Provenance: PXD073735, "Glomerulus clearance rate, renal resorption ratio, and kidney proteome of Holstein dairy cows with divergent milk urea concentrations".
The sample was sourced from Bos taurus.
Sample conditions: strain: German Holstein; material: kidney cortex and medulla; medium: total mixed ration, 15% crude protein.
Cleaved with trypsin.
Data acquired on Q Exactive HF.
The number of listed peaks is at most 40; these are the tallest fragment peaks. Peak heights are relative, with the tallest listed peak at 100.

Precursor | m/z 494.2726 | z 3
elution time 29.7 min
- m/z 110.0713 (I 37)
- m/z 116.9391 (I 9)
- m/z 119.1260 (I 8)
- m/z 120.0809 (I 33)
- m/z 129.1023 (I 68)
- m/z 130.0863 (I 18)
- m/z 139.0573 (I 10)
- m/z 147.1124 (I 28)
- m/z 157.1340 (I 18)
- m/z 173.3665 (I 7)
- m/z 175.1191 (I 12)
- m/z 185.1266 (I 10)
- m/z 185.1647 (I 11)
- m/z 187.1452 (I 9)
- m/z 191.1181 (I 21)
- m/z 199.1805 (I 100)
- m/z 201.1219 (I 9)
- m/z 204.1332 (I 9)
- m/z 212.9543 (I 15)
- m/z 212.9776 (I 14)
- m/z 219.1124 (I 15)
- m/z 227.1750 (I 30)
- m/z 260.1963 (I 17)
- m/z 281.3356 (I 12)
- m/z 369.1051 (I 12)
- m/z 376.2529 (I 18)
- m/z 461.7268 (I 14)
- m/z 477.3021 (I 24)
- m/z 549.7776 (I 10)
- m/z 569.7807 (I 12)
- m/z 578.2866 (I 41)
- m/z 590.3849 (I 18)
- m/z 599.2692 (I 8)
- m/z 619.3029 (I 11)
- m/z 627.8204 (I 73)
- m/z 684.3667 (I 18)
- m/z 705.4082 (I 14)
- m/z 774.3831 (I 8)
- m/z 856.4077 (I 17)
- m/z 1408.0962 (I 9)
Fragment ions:
129.10	y1-H2O
130.09	y1-NH3
147.11	y1
199.18	a2
227.18	b2
376.25	y3
477.30	y4
549.78	y9++
578.29	y10++
590.38	y5
619.30	y11-NH3++
627.82	y11++
684.37	y12++
705.41	y6
856.41	y7
Proposed peptide: LLVGNKC(+47.98)DLTTKK
Chance of being right: 90%
Could also be: none
Molecular formula: C62H113N17O22S
Error: -0.5 ppm
Bonds covered: 10 of 12
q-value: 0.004
Protein: small monomeric GTPase (RAB1A, A0A3Q1N147)
Location: 136-148
Taxon: Bos taurus
Order not fixed by the main ion series: N5-K6, T11-K12